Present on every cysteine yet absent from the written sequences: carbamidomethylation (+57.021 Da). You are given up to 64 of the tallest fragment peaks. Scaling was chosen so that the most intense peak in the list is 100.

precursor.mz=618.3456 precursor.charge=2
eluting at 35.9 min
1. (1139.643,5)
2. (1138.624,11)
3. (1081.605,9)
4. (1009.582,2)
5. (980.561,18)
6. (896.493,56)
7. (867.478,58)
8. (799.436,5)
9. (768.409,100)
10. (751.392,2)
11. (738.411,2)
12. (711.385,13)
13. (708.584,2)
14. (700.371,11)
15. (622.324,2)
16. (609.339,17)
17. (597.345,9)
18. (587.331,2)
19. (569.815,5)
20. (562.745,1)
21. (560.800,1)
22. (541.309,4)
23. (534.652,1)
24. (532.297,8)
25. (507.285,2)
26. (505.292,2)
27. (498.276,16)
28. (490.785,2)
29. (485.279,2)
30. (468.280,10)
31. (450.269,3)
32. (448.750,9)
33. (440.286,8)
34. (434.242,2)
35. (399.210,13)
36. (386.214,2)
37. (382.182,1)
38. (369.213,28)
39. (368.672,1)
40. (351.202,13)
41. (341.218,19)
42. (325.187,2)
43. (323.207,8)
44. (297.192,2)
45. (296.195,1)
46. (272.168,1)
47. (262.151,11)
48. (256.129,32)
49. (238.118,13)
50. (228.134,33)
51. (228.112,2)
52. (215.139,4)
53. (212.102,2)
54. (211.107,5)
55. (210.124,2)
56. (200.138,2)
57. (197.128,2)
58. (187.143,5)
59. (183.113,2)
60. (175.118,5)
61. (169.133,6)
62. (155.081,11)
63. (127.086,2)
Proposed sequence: PGTLVGNVVHSR, probability 99%
Modifications: none; Molecular formula: C53H90N18O16; Calculated monoisotopic mass: 1234.6782 Da; Precursor mass error: -1.3 ppm; Organism: Homo sapiens; Precursor neutral mass: 1234.677 Da
Assigned peaks: 127.086 a2, 155.081 b2, 175.118 y1, 187.143 int. TL-CO, 197.128 int. TL-H2O, 215.139 int. TL, 228.134 a3, 238.118 b3-H2O, 256.129 b3, 262.151 y2, 341.218 a4, 351.202 b4-H2O, 369.213 b4, 382.182 y3-NH3, 399.210 y3, 434.242 y8++, 440.286 a5, 450.269 b5-H2O, 468.280 b5, 490.785 y9++, 498.276 y4, 507.285 b6-H2O, 532.297 y10-H2O++, 541.309 y10++, 569.815 y11++, 597.345 y5, 609.339 prec-H2O++, 622.324 b7-NH3, 711.385 y6, 738.411 b8, 751.392 y7-NH3, 768.409 y7, 867.478 y8, 980.561 y9, 1081.605 y10, 1138.624 y11

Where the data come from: The sample comes from Homo sapiens. The data were collected using HCD fragmentation.